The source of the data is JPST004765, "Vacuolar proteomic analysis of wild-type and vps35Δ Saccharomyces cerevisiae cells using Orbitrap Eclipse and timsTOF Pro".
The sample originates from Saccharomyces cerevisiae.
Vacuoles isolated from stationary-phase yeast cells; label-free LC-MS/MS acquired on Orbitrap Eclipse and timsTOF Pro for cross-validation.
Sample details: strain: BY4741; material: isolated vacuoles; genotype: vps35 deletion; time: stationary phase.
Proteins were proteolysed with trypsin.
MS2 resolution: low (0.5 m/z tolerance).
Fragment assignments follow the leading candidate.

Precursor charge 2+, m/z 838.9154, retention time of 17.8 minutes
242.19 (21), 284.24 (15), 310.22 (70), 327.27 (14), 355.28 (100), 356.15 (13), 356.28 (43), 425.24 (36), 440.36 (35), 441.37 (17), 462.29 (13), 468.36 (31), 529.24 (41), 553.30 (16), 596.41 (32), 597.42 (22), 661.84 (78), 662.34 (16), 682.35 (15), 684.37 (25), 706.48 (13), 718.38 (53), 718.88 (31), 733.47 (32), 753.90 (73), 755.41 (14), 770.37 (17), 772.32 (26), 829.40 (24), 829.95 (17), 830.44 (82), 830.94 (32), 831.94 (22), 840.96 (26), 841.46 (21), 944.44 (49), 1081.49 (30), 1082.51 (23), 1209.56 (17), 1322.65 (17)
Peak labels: 310.22 y_2+ +YK, 425.24 y_3+ +D, 553.30 y_4+ +Q, 682.35 y_5+ +E, 829.40 y_6+ +F, 944.44 y_7+ +D, 1081.49 y_8+ +H, 1209.56 y_9+ +Q, 1322.65 y_10+ +L, 661.84 y_10++, 718.38 y_11++ +L, 753.90 y_12++ +A, 242.19 b_3+ +GLA, 355.28 b_4+ +L, 468.36 b_5+ +L, 596.41 b_6+ +Q, 733.47 b_7+ +H, 684.37 b_12++, 327.27 a_4+, 440.36 a_5+, 829.95 precursor-H2O++, 356.15 b_4+ isotope, 1082.51 y_8+ isotope
Best match: GLALLQHDFEQDYK
Chance of being right: 99%
Formula: C76H113N19O24 | Calculated monoisotopic mass: 1675.8206 Da | Precursor mass error: -2.6 ppm | Share of listed intensity explained: 64% | Backbone bonds with an ion: 11 of 13 | Protein match: Alpha-1,2-mannosyltransferase MNN5 (MNN5, P46982) | Residues: 426-439 | Protein's organism: Saccharomyces cerevisiae | Observed mass: 1675.816 Da | Residues the ladder does not order: G1-L2, Y13-K14